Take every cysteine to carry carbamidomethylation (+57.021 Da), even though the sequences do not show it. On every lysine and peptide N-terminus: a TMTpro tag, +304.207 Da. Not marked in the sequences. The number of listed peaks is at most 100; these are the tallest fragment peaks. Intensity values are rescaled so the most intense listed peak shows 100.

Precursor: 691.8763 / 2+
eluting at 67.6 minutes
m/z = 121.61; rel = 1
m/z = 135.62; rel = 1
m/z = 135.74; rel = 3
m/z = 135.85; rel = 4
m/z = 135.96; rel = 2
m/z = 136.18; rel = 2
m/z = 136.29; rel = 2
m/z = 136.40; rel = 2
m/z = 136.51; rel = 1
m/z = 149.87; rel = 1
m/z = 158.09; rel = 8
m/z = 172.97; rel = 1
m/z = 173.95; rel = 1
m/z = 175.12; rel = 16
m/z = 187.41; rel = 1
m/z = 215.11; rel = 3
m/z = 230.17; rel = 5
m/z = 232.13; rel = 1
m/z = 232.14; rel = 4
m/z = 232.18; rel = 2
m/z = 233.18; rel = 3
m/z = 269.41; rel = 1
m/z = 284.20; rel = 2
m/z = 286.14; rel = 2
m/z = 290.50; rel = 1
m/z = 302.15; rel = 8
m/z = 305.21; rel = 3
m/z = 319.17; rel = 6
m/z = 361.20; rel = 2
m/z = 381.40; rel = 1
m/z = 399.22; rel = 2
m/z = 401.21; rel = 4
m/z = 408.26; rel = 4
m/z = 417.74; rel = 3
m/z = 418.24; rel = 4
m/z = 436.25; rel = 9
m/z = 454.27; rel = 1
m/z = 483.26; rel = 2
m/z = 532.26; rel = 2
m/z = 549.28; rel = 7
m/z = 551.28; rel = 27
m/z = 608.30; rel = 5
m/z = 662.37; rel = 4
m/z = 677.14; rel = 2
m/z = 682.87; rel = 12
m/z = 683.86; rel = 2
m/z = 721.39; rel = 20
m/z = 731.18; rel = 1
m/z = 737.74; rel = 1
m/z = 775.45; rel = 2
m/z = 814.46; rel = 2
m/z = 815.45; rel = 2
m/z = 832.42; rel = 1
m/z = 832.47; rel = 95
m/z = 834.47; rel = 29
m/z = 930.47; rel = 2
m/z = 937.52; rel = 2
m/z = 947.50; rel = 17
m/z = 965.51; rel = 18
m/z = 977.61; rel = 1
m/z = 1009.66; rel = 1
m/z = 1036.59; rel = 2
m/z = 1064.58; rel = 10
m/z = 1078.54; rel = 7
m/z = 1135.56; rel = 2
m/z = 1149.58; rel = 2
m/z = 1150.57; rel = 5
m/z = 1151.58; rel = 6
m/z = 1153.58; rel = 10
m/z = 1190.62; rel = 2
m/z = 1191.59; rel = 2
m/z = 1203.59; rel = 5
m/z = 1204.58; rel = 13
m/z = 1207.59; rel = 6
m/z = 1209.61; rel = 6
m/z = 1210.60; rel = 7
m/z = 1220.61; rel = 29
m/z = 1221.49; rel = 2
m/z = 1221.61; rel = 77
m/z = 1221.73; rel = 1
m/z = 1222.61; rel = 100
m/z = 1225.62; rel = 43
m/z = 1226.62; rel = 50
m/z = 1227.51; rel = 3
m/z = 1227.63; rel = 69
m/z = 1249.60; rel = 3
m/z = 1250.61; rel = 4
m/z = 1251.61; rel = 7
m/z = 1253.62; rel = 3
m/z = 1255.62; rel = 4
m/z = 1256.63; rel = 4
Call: MDGLLMVSGR
Probability: 0.99
Mods: only the fixed ones | Precursor mass error: -0.1 ppm | Matched intensity: 39% | Cleavages seen: 9 of 9 | Protein: Disco-interacting protein 2 homolog B (Dip2b, Q3UH60)
Marked peaks: 158.09 y1-NH3 | 175.12 y1 | 215.11 y2-NH3 | 232.14 y2 | 284.20 internal GLL | 286.14 internal DGL | 302.15 y3-NH3 | 305.21 tag ion | 319.17 y3 | 399.22 internal DGLL | 401.21 y4-NH3 | 408.26 a1 | 418.24 y4 | 436.25 b1 | 532.26 y5-NH3 | 549.28 y5 | 551.28 b2 | 608.30 b3 | 662.37 y6 | 682.87 precursor-H2O²⁺ | 721.39 b4 | 775.45 y7 | 814.46 y8-H2O | 815.45 y8-NH3 | 832.47 y8 | 834.47 b5 | 930.47 y9-NH3 | 937.52 a6 | 947.50 y9 | 965.51 b6 | 1036.59 a7 | 1064.58 b7 | 1190.62 b9-H2O

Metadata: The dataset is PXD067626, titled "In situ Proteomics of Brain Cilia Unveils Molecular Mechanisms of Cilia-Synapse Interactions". Sample origin: Mus musculus. Recorded for this sample: extract: streptavidin-enriched biotinylated proteins; fraction: fraction 8. Cleaved with trypsin. Frag. method: HCD.